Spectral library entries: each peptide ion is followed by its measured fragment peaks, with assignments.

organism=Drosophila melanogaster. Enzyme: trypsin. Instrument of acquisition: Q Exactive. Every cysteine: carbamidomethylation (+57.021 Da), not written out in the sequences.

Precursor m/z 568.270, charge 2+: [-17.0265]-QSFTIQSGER
101.0708   10% (imm(Q));
120.0807   67% (imm(F));
129.1021   10%;
136.0759   15%;
155.0815   11%;
175.1191   27% (y(1));
186.0879   8%;
187.1440   7%;
218.1364   12%;
221.1282   7%;
245.1281   6%;
253.1651   6%;
283.1389   22%;
289.2061   75%;
361.1821   7% (y(3));
429.1747   27% (b(4)-H2O);
433.2610   19%;
447.1854   14% (b(4));
448.2167   23% (y(4));
491.2544   9%;
492.7696   9%;
493.2707   43%;
493.7714   81%;
559.2504   13% (y(5)-NH3);
573.2623   10%;
575.3971   100%;
576.2731   49% (y(5));
589.3119   16%;
590.3116   27%;
689.3570   31% (y(6));
697.3303   15%;
702.3976   20%;
703.4003   31%;
813.4402   6%;
831.4532   21%;
845.3989   16%;
887.4669   13%;
888.4773   99%;
968.5148   15%;
986.5406   16%
Estimated confidence: high, 99%